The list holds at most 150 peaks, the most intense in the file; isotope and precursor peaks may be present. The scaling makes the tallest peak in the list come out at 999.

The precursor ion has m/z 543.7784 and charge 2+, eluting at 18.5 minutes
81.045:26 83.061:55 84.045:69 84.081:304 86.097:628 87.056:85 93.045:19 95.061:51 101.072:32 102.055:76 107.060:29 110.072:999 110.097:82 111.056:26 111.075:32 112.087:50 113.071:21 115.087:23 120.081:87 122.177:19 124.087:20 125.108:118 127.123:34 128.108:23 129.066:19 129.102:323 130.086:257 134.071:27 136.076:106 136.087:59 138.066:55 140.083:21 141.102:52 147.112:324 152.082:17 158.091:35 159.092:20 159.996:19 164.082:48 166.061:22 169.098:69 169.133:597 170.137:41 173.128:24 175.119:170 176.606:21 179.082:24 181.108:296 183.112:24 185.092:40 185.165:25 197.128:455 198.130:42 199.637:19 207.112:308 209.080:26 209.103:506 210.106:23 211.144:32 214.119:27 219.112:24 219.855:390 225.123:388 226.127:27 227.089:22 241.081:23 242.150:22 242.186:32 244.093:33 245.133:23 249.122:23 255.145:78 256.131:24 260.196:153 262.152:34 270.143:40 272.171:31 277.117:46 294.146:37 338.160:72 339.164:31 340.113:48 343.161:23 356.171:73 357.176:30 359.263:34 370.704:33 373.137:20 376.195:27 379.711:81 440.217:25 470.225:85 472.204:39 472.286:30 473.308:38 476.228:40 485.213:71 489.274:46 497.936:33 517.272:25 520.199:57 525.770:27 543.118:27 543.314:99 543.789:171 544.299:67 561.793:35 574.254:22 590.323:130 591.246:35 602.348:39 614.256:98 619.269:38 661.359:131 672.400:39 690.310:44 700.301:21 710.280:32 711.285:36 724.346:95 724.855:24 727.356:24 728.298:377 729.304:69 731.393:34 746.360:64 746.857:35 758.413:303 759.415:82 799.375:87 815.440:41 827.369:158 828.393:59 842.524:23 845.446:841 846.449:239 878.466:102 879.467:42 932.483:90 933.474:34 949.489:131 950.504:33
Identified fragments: 110.07 = Imm-H, 86.10 = Imm-L/I, 209.10 = b2, 728.30 = b6, 147.11 = y1, 129.10 = y1-H2O, 84.08 = Imm-K-NH3, 181.11 = a2, 130.09 = y1-NH3, 827.37 = b7, 260.20 = y2, 949.49 = y8, 878.47 = y7, 614.26 = b5, 120.08 = Imm-F, 799.38 = a7, 87.06 = Imm-N, 102.06 = Imm-E, 356.17 = b3, 338.16 = b3-H2O, 485.21 = b4, 84.05 = Imm-E-H2O, 729.30 = b6 iso1, 520.20 = int(FEEN), 879.47 = y7 iso1, 602.35 = y5, 472.20 = int(EENV), 473.31 = y4, 359.26 = y3, 731.39 = y6, 111.08 = Imm-H iso1, 242.19 = y2-H2O, 339.16 = b3-H2O iso1, 357.18 = b3 iso1, 343.16 = int(ENV), 210.11 = b2 iso1, 700.30 = a6, 373.14 = int(EEN)
Peptide: HAFEENVLK
Estimated confidence: 90%
Monoisotopic mass: 1085.5506 Da; Matched intensity: 43%; Cleavages seen: 8 of 8; Taxon: Plasmodium falciparum; Order taken from the database: none

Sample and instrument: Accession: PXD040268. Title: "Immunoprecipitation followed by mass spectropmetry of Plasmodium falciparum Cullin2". Sample source (organism): Plasmodium falciparum 3D7. Sample details: material: asexual blood-stage parasites (saponin-isolated); extract: anti-HA immunoprecipitate. Proteins were subjected to digestion with trypsin. Mass spectrometer: Q Exactive HF. Fragmentation method: HCD.